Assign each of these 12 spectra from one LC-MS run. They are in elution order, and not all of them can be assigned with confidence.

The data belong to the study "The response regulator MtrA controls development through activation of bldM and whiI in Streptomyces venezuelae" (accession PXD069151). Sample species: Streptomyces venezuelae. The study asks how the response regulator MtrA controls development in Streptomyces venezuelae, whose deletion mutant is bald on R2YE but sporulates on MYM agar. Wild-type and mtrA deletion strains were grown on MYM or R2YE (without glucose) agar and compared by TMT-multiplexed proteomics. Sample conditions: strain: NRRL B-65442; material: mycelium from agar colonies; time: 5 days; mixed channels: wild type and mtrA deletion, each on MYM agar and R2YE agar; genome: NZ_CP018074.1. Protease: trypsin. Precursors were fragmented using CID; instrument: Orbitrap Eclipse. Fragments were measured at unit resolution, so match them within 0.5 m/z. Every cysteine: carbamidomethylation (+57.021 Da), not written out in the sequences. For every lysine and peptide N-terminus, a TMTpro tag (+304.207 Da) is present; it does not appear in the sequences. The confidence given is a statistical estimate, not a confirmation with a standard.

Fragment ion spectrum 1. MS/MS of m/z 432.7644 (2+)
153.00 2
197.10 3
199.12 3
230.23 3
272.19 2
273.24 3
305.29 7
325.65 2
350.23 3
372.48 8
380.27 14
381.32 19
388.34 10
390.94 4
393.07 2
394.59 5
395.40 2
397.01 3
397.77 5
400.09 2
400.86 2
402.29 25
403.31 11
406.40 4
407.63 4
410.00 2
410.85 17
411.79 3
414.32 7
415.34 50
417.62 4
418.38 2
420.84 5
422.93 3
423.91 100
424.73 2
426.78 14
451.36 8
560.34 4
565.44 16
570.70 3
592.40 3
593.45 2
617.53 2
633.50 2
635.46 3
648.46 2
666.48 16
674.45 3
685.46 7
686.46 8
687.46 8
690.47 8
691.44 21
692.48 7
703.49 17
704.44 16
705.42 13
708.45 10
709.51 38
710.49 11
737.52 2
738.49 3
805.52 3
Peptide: unknown

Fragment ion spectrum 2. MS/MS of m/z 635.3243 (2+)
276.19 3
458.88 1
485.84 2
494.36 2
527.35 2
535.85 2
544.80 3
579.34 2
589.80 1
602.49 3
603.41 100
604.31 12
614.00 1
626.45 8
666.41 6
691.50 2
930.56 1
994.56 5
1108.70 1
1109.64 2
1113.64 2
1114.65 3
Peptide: M[Oxidation]VDAQETR, speculative, 35%
Interpreted peaks:
276.19 3 y2
458.88 1 ?
485.84 2 ?
494.36 2 ?
527.35 2 ?
535.85 2 ?
544.80 3 ?
579.34 2 ?
589.80 1 ?
602.49 3 ?
603.41 100 ?
604.31 12 ?
614.00 1 ?
626.45 8 parent-H2O^2+
666.41 6 b3
691.50 2 ?
930.56 1 ?
994.56 5 b6
1108.70 1 ?
1109.64 2 ?
1113.64 2 ?
1114.65 3 ?

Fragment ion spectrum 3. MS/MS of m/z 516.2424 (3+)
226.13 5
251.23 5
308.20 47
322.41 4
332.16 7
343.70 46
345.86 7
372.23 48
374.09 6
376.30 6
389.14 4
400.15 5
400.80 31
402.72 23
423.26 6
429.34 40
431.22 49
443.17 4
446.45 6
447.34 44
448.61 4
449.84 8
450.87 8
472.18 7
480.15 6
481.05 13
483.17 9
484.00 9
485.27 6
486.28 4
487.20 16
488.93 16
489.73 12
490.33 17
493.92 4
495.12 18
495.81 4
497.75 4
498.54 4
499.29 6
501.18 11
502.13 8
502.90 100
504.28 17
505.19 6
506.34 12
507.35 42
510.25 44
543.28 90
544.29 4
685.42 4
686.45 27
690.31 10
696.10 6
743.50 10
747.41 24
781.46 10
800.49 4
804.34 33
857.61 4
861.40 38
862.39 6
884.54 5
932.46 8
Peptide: unidentified

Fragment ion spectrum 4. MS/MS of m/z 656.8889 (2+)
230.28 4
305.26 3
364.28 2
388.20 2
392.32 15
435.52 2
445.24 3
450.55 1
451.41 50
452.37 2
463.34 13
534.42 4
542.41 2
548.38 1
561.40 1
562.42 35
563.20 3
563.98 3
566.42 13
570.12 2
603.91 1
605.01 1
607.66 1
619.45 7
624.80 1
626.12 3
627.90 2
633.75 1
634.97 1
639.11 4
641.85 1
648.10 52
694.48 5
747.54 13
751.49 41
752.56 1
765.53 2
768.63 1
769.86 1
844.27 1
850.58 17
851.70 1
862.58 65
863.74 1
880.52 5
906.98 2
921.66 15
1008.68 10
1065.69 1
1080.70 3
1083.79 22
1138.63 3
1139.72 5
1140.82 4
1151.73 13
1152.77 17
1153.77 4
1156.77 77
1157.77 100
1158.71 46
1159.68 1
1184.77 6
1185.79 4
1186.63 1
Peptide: SAANVDK, fair, 75%
Interpreted peaks:
230.28 4 ?
305.26 3 ?
364.28 2 ?
388.20 2 ?
392.32 15 b1
435.52 2 ?
445.24 3 b2-H2O
450.55 1 ?
451.41 50 y1
452.37 2 y1 13C
463.34 13 b2
534.42 4 b3
542.41 2 ?
548.38 1 ?
561.40 1 ?
562.42 35 ?
563.20 3 ?
563.98 3 ?
566.42 13 y2
570.12 2 ?
603.91 1 ?
605.01 1 ?
607.66 1 ?
619.45 7 ?
624.80 1 ?
626.12 3 ?
627.90 2 ?
633.75 1 ?
634.97 1 ?
639.11 4 ?
641.85 1 ?
648.10 52 parent-H2O^2+
694.48 5 ?
747.54 13 b5
751.49 41 ?
752.56 1 ?
765.53 2 ?
768.63 1 ?
769.86 1 ?
844.27 1 ?
850.58 17 y5
851.70 1 y5 13C
862.58 65 b6
863.74 1 b6 13C
880.52 5 ?
906.98 2 ?
921.66 15 y6
1008.68 10 ?
1065.69 1 ?
1080.70 3 ?
1083.79 22 ?
1138.63 3 ?
1139.72 5 ?
1140.82 4 ?
1151.73 13 ?
1152.77 17 ?
1153.77 4 ?
1156.77 77 ?
1157.77 100 ?
1158.71 46 ?
1159.68 1 ?
1184.77 6 ?
1185.79 4 ?
1186.63 1 ?

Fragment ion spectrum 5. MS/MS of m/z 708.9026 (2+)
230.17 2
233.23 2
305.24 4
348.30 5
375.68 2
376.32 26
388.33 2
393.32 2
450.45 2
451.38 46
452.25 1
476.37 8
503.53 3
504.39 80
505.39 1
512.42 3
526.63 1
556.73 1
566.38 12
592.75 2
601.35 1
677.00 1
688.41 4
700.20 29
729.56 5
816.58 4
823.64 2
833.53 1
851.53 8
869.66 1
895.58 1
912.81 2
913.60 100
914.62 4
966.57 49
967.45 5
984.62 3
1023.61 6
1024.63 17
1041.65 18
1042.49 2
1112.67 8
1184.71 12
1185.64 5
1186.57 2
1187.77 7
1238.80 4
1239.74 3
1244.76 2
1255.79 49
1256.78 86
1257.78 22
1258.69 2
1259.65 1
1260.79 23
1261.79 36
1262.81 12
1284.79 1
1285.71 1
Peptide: AQPSYDK, good, 95%
Interpreted peaks:
230.17 2 ?
233.23 2 ?
305.24 4 ?
348.30 5 a1
375.68 2 ?
376.32 26 b1
388.33 2 ?
393.32 2 ?
450.45 2 ?
451.38 46 y1
452.25 1 y1 13C
476.37 8 a2
503.53 3 ?
504.39 80 b2
505.39 1 b2 13C
512.42 3 y6-H2O^2+
526.63 1 ?
556.73 1 ?
566.38 12 y2
592.75 2 ?
601.35 1 ?
677.00 1 ?
688.41 4 b4
700.20 29 parent-H2O^2+
729.56 5 y3
816.58 4 y4
823.64 2 ?
833.53 1 b5-H2O
851.53 8 b5
869.66 1 ?
895.58 1 y5-H2O
912.81 2 ?
913.60 100 y5
914.62 4 y5 13C
966.57 49 b6
967.45 5 b6 13C
984.62 3 ?
1023.61 6 y6-H2O
1024.63 17 y6-NH3
1041.65 18 y6
1042.49 2 y6 13C
1112.67 8 ?
1184.71 12 ?
1185.64 5 ?
1186.57 2 ?
1187.77 7 ?
1238.80 4 ?
1239.74 3 ?
1244.76 2 ?
1255.79 49 ?
1256.78 86 ?
1257.78 22 ?
1258.69 2 ?
1259.65 1 ?
1260.79 23 ?
1261.79 36 ?
1262.81 12 ?
1284.79 1 ?
1285.71 1 ?

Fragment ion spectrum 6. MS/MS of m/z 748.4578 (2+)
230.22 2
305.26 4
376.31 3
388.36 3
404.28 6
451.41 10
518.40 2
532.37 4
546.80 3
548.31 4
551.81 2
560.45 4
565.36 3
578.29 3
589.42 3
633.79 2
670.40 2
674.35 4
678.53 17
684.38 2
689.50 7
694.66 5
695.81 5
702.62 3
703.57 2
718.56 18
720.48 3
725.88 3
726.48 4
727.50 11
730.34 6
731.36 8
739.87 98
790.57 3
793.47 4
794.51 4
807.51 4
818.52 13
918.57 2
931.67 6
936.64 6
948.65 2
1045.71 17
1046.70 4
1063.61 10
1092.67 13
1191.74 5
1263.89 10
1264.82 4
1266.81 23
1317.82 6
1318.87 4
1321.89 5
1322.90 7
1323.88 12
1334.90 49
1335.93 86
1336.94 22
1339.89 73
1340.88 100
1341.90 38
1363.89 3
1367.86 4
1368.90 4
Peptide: VREELNK, good, 90%
Interpreted peaks:
230.22 2 ?
305.26 4 ?
376.31 3 a1
388.36 3 ?
404.28 6 ?
451.41 10 y1
518.40 2 ?
532.37 4 a2
546.80 3 ?
548.31 4 ?
551.81 2 ?
560.45 4 b2
565.36 3 y2
578.29 3 ?
589.42 3 ?
633.79 2 ?
670.40 2 ?
674.35 4 ?
678.53 17 y3
684.38 2 ?
689.50 7 b3
694.66 5 ?
695.81 5 ?
702.62 3 ?
703.57 2 ?
718.56 18 ?
720.48 3 ?
725.88 3 ?
726.48 4 ?
727.50 11 ?
730.34 6 ?
731.36 8 ?
739.87 98 parent-H2O^2+
790.57 3 ?
793.47 4 ?
794.51 4 ?
807.51 4 y4
818.52 13 b4
918.57 2 y5-H2O
931.67 6 b5
936.64 6 y5
948.65 2 ?
1045.71 17 b6
1046.70 4 b6 13C
1063.61 10 ?
1092.67 13 y6
1191.74 5 ?
1263.89 10 ?
1264.82 4 ?
1266.81 23 ?
1317.82 6 ?
1318.87 4 ?
1321.89 5 ?
1322.90 7 ?
1323.88 12 ?
1334.90 49 ?
1335.93 86 ?
1336.94 22 ?
1339.89 73 ?
1340.88 100 ?
1341.90 38 ?
1363.89 3 ?
1367.86 4 ?
1368.90 4 ?

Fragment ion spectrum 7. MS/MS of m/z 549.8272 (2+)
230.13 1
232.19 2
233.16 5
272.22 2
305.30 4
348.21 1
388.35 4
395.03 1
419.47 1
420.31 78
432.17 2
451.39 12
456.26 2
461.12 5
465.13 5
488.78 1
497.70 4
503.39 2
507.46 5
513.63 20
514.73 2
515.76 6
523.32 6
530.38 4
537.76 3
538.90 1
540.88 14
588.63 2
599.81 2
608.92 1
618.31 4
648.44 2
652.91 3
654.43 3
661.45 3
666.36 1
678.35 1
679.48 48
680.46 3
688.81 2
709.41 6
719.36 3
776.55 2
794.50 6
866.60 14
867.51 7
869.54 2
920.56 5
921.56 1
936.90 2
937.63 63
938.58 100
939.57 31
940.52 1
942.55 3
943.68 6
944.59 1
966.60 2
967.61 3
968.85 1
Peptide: no peptide assigned

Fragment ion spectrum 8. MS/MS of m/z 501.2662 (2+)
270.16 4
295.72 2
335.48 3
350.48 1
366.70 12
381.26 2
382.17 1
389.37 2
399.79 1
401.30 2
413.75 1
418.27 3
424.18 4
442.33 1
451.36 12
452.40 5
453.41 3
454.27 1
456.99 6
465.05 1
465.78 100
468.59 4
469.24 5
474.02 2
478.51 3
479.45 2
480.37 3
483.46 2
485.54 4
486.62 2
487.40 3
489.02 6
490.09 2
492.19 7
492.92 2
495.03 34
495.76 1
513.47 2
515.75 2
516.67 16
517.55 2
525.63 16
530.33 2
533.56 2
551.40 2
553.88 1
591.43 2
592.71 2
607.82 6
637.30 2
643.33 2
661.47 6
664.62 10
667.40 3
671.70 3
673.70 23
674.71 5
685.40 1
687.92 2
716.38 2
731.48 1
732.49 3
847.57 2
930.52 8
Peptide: no reliable match

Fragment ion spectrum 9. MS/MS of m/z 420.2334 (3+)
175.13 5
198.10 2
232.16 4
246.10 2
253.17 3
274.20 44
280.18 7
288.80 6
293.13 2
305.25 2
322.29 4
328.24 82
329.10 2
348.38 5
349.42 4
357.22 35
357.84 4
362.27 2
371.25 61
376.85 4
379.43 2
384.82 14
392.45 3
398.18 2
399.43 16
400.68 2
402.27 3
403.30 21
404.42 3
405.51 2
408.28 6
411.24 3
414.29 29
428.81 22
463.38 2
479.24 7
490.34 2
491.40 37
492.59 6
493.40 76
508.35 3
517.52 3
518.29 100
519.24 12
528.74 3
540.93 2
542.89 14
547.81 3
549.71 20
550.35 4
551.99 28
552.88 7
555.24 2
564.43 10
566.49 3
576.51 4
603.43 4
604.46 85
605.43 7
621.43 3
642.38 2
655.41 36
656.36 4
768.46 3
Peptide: WLHDEVR, good, 95%
Interpreted peaks:
175.13 5 y1
198.10 2 ?
232.16 4 ?
246.10 2 ?
253.17 3 ?
274.20 44 y2
280.18 7 ?
288.80 6 ?
293.13 2 ?
305.25 2 ?
322.29 4 ?
328.24 82 y5^2+
329.10 2 ?
348.38 5 ?
349.42 4 ?
357.22 35 ?
357.84 4 ?
362.27 2 ?
371.25 61 b3^2+
376.85 4 ?
379.43 2 ?
384.82 14 y6^2+
392.45 3 ?
398.18 2 ?
399.43 16 ?
400.68 2 ?
402.27 3 ?
403.30 21 y3
404.42 3 y3 13C
405.51 2 ?
408.28 6 ?
411.24 3 ?
414.29 29 parent-H2O^3+
428.81 22 b4^2+
463.38 2 a1
479.24 7 ?
490.34 2 ?
491.40 37 b1
492.59 6 b1 13C
493.40 76 b5^2+
508.35 3 ?
517.52 3 ?
518.29 100 y4
519.24 12 y4 13C
528.74 3 ?
540.93 2 ?
542.89 14 b6^2+
547.81 3 ?
549.71 20 ?
550.35 4 ?
551.99 28 ?
552.88 7 ?
555.24 2 ?
564.43 10 ?
566.49 3 ?
576.51 4 a2
603.43 4 ?
604.46 85 b2
605.43 7 b2 13C
621.43 3 ?
642.38 2 ?
655.41 36 y5
656.36 4 y5 13C
768.46 3 y6

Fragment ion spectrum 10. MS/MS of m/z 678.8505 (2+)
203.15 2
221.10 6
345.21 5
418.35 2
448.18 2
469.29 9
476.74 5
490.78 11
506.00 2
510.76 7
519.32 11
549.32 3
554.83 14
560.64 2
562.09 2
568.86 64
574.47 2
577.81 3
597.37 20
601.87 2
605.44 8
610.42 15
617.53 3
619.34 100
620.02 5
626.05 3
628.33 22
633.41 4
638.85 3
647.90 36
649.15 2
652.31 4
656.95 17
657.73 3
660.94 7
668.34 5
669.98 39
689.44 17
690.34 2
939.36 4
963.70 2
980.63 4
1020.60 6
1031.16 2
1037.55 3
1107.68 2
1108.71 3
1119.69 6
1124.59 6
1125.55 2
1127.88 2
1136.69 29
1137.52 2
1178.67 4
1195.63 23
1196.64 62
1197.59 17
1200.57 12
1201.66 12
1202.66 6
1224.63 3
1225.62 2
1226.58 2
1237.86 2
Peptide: LRDCMGVTT, good, 90%
Interpreted peaks:
203.15 2 y2-H2O
221.10 6 y2
345.21 5 ?
418.35 2 b1
448.18 2 ?
469.29 9 ?
476.74 5 ?
490.78 11 b5^2+
506.00 2 ?
510.76 7 ?
519.32 11 b6^2+
549.32 3 ?
554.83 14 ?
560.64 2 ?
562.09 2 ?
568.86 64 b7^2+
574.47 2 b2
577.81 3 ?
597.37 20 ?
601.87 2 ?
605.44 8 ?
610.42 15 b8-H2O^2+
617.53 3 ?
619.34 100 b8^2+
620.02 5 ?
626.05 3 ?
628.33 22 ?
633.41 4 ?
638.85 3 ?
647.90 36 ?
649.15 2 ?
652.31 4 ?
656.95 17 ?
657.73 3 ?
660.94 7 ?
668.34 5 y6
669.98 39 parent-H2O^2+
689.44 17 b3
690.34 2 b3 13C
939.36 4 y8
963.70 2 ?
980.63 4 b5
1020.60 6 b6-NH3
1031.16 2 ?
1037.55 3 b6
1107.68 2 ?
1108.71 3 ?
1119.69 6 b7-NH3
1124.59 6 ?
1125.55 2 ?
1127.88 2 ?
1136.69 29 b7
1137.52 2 b7 13C
1178.67 4 ?
1195.63 23 ?
1196.64 62 ?
1197.59 17 ?
1200.57 12 ?
1201.66 12 ?
1202.66 6 ?
1224.63 3 ?
1225.62 2 ?
1226.58 2 ?
1237.86 2 ?

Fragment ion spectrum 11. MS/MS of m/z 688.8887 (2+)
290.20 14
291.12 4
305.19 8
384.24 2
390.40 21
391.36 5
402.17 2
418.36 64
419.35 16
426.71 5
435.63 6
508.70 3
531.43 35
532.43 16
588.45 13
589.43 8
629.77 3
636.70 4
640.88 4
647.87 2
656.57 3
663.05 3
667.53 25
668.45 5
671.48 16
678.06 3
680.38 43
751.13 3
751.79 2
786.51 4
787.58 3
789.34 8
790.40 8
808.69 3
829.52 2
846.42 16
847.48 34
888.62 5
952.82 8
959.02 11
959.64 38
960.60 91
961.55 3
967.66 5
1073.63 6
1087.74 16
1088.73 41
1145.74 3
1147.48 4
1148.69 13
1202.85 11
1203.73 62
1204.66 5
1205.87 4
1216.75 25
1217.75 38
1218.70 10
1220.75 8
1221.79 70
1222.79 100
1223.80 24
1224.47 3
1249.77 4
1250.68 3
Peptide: IIGPTTAEDR, good, 90%
Interpreted peaks:
290.20 14 y2
291.12 4 ?
305.19 8 ?
384.24 2 ?
390.40 21 a1
391.36 5 ?
402.17 2 y3-NH3
418.36 64 b1
419.35 16 ?
426.71 5 ?
435.63 6 ?
508.70 3 ?
531.43 35 b2
532.43 16 b2 13C
588.45 13 b3
589.43 8 ?
629.77 3 ?
636.70 4 ?
640.88 4 ?
647.87 2 ?
656.57 3 ?
663.05 3 ?
667.53 25 b4-H2O
668.45 5 b4-H2O 13C
671.48 16 ?
678.06 3 ?
680.38 43 parent-H2O^2+
751.13 3 ?
751.79 2 ?
786.51 4 b5
787.58 3 ?
789.34 8 y7
790.40 8 ?
808.69 3 ?
829.52 2 y8-NH3
846.42 16 y8
847.48 34 ?
888.62 5 ?
952.82 8 ?
959.02 11 ?
959.64 38 y9
960.60 91 ?
961.55 3 ?
967.66 5 ?
1073.63 6 ?
1087.74 16 b8
1088.73 41 ?
1145.74 3 ?
1147.48 4 ?
1148.69 13 ?
1202.85 11 b9
1203.73 62 ?
1204.66 5 ?
1205.87 4 ?
1216.75 25 ?
1217.75 38 ?
1218.70 10 ?
1220.75 8 ?
1221.79 70 ?
1222.79 100 ?
1223.80 24 ?
1224.47 3 ?
1249.77 4 ?
1250.68 3 ?

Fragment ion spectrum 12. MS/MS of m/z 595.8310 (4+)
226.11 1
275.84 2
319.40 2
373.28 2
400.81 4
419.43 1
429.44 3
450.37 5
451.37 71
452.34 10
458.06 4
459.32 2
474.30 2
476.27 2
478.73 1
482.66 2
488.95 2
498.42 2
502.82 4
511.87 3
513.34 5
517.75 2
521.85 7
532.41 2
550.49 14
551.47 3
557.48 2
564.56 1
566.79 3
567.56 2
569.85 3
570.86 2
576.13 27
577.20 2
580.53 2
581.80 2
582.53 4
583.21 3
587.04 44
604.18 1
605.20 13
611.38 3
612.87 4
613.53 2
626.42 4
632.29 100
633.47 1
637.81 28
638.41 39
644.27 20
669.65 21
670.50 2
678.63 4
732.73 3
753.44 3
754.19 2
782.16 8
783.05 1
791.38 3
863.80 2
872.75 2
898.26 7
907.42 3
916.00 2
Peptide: no peptide assigned